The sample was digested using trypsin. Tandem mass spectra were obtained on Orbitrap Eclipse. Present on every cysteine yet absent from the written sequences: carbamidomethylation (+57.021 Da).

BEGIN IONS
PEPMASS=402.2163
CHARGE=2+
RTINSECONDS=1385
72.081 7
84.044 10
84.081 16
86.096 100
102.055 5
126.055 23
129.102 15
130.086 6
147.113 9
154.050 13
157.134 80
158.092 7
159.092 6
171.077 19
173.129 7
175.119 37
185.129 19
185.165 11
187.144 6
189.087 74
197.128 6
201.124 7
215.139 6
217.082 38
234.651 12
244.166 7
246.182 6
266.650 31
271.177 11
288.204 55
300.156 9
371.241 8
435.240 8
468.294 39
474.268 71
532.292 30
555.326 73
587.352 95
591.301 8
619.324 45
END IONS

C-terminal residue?
Arginine, symbol R.

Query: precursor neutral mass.
802.418 Da, found by subtracting 1.00728 from the m/z and multiplying the difference by 2.

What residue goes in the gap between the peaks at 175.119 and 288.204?
The residue mass of leucine or isoleucine (L/I) is 113.084, which matches the gap of 113.085.

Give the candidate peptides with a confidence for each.
- SELGEIR: 95%

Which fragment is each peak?
imm E-H2O (84.044), imm L/I (86.096), imm E (102.055), y1-NH3 (158.092), y1 (175.119), a2 (189.087), b2 (217.082), y2-NH3 (271.177), y2 (288.204), ELG internal (300.156), y4 (474.268), y5 (587.352)

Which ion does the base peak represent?
Peak at m/z 86.096, assigned imm L/I: the immonium ion of leucine or isoleucine.

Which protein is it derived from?
O-fucosyltransferase family protein (KIW84_020030, A0A9D4Y651, Pisum sativum), residues 311 to 317; number of other genes with the same peptide: 1.